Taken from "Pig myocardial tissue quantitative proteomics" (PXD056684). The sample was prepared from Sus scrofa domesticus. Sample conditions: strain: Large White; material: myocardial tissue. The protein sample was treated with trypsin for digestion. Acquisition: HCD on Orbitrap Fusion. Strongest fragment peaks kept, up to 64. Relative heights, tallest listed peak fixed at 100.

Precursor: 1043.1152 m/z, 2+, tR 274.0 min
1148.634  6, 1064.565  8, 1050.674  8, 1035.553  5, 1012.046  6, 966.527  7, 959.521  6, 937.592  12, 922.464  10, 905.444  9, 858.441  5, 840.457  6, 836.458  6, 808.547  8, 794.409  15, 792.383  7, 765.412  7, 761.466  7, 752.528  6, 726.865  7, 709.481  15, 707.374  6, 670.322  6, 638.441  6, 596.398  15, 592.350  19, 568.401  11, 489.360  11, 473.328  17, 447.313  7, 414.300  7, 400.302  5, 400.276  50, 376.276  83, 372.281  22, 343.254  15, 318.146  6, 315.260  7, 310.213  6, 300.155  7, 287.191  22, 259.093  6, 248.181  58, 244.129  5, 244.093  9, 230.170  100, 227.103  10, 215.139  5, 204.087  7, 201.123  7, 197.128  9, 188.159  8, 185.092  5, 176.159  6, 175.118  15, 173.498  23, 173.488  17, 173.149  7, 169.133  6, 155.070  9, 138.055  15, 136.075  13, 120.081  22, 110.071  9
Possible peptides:
* [+229.1629]-GLPVLVELLQSDTDK[+229.1629] (prob. 99%)
Modifications: a TMT 6/10/11-plex tag on the N-terminus and a TMT 6/10/11-plex tag on K15
Backbone bonds with an ion: 12 of 14
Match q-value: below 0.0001
Precursor neutral mass: 2084.216 Da
Residues the ladder does not order: P3-V4, T13-D14
Ion assignments: 376.276: y1 +K[+229.1629] | 592.350: y3 +TD | 707.374: y4 +D | 794.409: y5 +S | 922.464: y6 +Q | 1035.553: y7 +L | 1148.634: y8 +L | 287.191: b1 +[+229.1629]-G | 400.276: b2 +L | 596.398: b4 +PV | 709.481: b5 +L | 808.547: b6 +V | 937.592: b7 +E | 1050.674: b8 +L | 905.444: y6-NH3 | 372.281: a2 | 568.401: a4 | 310.213: LPV internal | 230.170: whole tag